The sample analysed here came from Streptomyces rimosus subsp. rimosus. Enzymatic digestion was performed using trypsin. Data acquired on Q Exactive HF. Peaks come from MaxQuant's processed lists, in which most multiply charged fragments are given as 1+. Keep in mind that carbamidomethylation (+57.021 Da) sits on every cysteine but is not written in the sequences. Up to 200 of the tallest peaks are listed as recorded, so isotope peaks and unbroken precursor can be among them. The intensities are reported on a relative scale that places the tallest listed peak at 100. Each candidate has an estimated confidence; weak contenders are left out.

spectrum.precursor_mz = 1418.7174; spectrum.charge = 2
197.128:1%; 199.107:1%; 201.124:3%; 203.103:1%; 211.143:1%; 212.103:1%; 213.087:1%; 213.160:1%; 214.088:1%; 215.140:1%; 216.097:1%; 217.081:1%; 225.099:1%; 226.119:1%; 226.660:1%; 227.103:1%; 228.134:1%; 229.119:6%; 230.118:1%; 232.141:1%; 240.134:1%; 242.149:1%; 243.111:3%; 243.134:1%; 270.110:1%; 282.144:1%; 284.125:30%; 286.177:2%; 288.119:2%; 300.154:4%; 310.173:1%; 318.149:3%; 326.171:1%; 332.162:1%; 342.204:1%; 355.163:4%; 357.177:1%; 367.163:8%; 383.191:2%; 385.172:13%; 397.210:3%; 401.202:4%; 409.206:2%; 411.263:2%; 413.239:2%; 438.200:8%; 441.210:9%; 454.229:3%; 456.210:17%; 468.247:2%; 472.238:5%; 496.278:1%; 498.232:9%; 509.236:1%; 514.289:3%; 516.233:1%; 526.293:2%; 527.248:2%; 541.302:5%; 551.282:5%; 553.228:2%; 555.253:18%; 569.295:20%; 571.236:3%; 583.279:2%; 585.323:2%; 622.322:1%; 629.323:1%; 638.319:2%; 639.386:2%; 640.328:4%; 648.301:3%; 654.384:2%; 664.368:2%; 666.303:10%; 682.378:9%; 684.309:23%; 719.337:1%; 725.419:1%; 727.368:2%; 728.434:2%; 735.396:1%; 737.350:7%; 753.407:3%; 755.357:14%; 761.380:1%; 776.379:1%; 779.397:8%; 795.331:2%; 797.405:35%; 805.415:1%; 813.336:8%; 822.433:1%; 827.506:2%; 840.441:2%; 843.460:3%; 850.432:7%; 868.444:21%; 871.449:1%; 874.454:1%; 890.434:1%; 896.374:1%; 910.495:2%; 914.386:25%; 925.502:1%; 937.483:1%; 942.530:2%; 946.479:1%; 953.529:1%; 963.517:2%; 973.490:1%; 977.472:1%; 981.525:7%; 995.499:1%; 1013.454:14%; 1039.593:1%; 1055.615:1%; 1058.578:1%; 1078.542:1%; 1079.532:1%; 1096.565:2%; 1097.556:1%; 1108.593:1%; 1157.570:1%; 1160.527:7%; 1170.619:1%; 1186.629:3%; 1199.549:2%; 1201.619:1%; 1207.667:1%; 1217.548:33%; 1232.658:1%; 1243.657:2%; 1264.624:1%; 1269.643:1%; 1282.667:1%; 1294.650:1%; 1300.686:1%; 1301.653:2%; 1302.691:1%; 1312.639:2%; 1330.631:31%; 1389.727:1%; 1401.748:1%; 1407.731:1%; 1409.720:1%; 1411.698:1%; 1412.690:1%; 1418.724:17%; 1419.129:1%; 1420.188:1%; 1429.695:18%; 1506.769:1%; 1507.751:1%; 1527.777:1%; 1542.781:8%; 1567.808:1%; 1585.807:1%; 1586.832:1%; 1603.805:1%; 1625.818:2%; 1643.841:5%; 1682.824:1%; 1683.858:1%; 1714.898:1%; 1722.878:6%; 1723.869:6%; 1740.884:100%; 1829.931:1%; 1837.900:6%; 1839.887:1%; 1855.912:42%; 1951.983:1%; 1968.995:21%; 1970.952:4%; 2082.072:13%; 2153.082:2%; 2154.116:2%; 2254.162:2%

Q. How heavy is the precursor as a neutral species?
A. Multiplying (m/z − 1.00728) by 2 gives a neutral mass of 2835.420 Da.

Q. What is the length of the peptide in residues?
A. Length: 28 residues.

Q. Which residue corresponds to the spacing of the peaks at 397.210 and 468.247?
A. Measured gap 71.037 versus residue mass 71.037: a match to alanine (A).

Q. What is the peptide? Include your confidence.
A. DLAPADTALLDPTLVLGFVTEEGGPTSH [confident, 99%]

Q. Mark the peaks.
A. 1740.884 -> y(17) | 1855.912 -> y(18) | 1217.548 -> y(12) | 1330.631 -> y(13) | 284.125 -> PAD internal | 914.386 -> y(9) | 1968.995 -> y(19) | 868.444 -> b(9) | 569.295 -> PADTAL internal | 555.253 -> y(6) | 1429.695 -> y(14) | 456.210 -> PADTA internal | 1418.724 -> precursor 2+ | 755.357 -> b(8) | 1013.454 -> y(10) | 2082.072 -> y(20) | 385.172 -> PADT internal | 666.303 -> b(7)-H2O | 441.210 -> y(4) | 498.232 -> y(5) | 1542.781 -> y(15) | 813.336 -> y(8) | 1160.527 -> y(11) | 737.350 -> b(8)-H2O | 850.432 -> b(9)-H2O | 981.525 -> b(10) | 1722.878 -> y(17)-H2O | 229.119 -> b(2) | 1837.900 -> y(18)-H2O | 1723.869 -> y(17)-H2O iso1 | 1643.841 -> y(16) | 300.154 -> b(3) | 355.163 -> APAD internal | 401.202 -> DTAL internal | 243.111 -> y(2) | 201.124 -> a(2) | 397.210 -> b(4) | 963.517 -> b(10)-H2O | 468.247 -> b(5) | 795.331 -> y(8)-H2O | 1199.549 -> y(12)-H2O | 288.119 -> ADT internal | 411.263 -> PTLV internal | 2254.162 -> y(22) | 1625.818 -> y(16)-H2O | 1096.565 -> b(11) | 583.279 -> b(6) | 286.177 -> TAL internal | 413.239 -> ALLD internal | 727.368 -> a(8) | 270.110 -> ADT-H2O internal | 326.171 -> LDP internal | 213.087 -> DP internal | 342.204 -> LLD internal | 197.128 -> TL-H2O internal | 896.374 -> y(9)-H2O | 240.134 -> APA internal | 1411.698 -> y(14)-H2O | 1389.727 -> b(14)-H2O | 1078.542 -> b(11)-H2O | 282.144 -> b(3)-H2O | 1407.731 -> b(14) | 225.099 -> y(2)-H2O | 1294.650 -> b(13) | 953.529 -> a(10) | 215.140 -> TL internal | 212.103 -> GGP internal | 217.081 -> DT internal | 1409.720 -> precursor-H2O 2+ | 199.107 -> PT internal | 1412.690 -> y(14)-H2O iso1 | 213.160 -> LV internal | 214.088 -> DP internal iso1